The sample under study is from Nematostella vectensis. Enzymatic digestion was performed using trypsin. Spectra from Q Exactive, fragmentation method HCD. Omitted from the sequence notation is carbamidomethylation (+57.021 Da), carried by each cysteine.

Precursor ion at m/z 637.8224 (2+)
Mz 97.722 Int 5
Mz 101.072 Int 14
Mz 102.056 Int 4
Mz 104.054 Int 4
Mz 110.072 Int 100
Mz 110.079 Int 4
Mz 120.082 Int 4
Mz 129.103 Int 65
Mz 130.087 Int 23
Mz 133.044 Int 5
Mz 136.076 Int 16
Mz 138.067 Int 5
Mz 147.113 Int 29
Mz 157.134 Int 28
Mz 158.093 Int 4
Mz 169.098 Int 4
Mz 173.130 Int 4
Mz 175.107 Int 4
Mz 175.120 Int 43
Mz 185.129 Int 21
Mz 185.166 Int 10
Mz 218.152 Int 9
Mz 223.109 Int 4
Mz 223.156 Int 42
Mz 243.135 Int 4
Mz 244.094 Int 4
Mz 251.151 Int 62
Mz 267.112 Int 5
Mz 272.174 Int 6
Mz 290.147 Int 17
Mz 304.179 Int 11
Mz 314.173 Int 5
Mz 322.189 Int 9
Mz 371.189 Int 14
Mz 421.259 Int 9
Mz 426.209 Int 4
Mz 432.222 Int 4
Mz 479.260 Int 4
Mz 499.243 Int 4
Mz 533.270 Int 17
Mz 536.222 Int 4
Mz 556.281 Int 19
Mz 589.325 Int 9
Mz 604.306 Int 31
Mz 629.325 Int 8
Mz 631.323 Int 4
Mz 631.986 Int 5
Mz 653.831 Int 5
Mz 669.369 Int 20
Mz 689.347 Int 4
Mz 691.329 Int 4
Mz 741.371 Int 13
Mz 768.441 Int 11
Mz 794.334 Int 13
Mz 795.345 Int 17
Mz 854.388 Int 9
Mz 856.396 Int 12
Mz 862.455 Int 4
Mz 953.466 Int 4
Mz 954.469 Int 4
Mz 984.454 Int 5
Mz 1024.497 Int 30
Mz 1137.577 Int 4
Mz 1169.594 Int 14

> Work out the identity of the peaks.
[(147.113, "y1 +K"), (218.152, "y2 +A"), (691.329, "y6"), (854.388, "y7 +Y"), (953.466, "y8 +V"), (1024.497, "y9 +A"), (1137.577, "y10 +L"), (251.151, "b2 +HL"), (322.189, "b3 +A"), (421.259, "b4 +V"), (129.103, "y1-H2O"), (130.087, "y1-NH3"), (304.179, "b3-H2O"), (223.156, "a2"), (157.134, "int. LA-CO"), (185.129, "int. LA"), (244.094, "int. QD"), (101.072, "imm. Q"), (102.056, "imm. E"), (110.072, "imm. H"), (136.076, "imm. Y"), (954.469, "y8+i")]

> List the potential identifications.
HLAVYTEQDAK (0.90)

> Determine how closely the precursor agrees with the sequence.
The computed m/z is 637.8224; the error is therefore 0.0 ppm.